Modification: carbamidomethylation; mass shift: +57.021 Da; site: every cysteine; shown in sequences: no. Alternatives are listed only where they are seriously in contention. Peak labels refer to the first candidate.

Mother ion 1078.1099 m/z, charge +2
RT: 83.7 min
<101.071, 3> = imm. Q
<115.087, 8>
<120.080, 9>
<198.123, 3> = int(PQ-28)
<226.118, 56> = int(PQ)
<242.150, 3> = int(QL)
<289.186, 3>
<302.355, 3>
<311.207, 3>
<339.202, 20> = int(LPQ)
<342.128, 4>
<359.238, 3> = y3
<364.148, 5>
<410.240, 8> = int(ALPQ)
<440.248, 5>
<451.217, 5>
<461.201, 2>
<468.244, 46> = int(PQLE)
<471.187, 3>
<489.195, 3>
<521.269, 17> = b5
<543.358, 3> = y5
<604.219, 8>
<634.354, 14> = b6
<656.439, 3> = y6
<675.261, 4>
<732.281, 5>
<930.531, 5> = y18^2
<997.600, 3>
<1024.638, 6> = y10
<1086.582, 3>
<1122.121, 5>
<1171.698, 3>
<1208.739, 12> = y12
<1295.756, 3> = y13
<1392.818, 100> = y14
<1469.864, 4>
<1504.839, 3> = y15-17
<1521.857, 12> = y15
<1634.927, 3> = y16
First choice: (-17.03)-QALPQLEPSPSPSALLALLAR
How sure: 99%
Mods: cyclisation to pyroglutamate on the N-terminus | Bond coverage: 10 of 20 | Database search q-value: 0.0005 | Residues the ladder does not order: Q1-L3, P4-Q5, P10-S11, P12-L15, A17-L18, L19-R21

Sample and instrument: Species in the dataset: Mus musculus and Rattus norvegicus. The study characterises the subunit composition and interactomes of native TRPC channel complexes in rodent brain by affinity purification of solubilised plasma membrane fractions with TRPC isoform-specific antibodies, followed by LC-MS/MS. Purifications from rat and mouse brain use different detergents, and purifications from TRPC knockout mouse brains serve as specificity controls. Sample conditions: material: brain plasma membrane-enriched fraction; genotype: TRPC1 knockout; treatment: affinity purification with anti-TRPC1 antibodies (1A+1B); extract: solubilised in ComplexioLyte CL-91. Peptides were produced with trypsin as the protease.